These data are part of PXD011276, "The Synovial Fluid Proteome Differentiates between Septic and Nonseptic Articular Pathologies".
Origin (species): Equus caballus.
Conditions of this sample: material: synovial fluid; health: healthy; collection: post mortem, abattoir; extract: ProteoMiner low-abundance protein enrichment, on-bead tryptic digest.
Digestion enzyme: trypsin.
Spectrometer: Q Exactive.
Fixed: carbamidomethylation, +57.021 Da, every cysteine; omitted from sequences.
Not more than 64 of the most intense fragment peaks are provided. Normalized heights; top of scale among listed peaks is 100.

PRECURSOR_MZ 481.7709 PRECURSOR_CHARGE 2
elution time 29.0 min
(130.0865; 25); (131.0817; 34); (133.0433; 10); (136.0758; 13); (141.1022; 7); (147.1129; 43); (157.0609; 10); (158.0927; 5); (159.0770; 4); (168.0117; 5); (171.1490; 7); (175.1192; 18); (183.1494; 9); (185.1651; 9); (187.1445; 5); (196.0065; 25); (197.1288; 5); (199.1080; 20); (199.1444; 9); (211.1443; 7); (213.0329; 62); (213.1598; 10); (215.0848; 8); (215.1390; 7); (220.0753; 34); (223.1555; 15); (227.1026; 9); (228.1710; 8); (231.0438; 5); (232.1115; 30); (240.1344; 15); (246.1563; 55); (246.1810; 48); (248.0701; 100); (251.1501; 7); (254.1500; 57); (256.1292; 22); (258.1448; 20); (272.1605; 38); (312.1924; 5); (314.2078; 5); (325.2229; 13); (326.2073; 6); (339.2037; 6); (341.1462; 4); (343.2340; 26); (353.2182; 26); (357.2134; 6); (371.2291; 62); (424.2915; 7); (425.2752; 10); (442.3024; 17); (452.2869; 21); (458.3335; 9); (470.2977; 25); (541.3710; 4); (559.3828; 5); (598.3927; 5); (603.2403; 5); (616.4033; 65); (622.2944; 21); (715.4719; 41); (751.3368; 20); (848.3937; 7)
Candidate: SCVGTLVVK [0.99]
Modified residues: only the fixed ones; Formula: C41H75N11O13S; Calculated monoisotopic mass: 961.5267 Da; Precursor error: +0.6 ppm; Order taken from the database: S1-C2, L6-V7
Peak identities: 130.0865 -> y1-NH3, 133.0433 -> immonium C(cam), 147.1129 -> y1, 220.0753 -> a2, 228.1710 -> y2-H2O, 240.1344 -> internal VGT-H2O, 246.1810 -> y2, 248.0701 -> b2, 254.1500 -> internal GTL-H2O, 258.1448 -> internal VGT, 272.1605 -> internal GTL, 314.2078 -> internal TLV, 371.2291 -> internal VGTL, 458.3335 -> y4, 541.3710 -> y5-H2O, 559.3828 -> y5, 598.3927 -> y6-H2O, 616.4033 -> y6, 715.4719 -> y7